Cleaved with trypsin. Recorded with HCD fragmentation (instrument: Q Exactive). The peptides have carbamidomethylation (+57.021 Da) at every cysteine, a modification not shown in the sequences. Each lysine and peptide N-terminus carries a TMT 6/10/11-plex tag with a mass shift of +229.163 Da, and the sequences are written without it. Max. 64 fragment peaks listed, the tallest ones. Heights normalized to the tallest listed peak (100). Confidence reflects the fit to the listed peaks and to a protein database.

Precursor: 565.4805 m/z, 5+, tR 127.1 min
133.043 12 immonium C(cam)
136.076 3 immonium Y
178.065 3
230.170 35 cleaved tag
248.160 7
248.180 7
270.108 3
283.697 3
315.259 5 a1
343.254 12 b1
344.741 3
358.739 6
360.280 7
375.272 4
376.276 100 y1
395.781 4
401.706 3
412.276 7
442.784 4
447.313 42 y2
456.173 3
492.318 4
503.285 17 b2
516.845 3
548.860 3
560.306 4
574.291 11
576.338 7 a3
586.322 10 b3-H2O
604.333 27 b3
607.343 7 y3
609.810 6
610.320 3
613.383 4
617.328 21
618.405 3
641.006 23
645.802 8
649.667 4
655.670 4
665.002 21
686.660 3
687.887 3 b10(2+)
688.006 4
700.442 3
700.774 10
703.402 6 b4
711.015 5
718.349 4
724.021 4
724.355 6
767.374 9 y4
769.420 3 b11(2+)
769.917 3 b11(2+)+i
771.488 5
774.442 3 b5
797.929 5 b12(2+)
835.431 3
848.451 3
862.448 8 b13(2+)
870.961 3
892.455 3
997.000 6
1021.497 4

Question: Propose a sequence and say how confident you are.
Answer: LCTVATLRETYGEM(+15.99)ADCCAK (fairly confident, 90%)

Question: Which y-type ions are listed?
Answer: y1, y2, y3 and y4.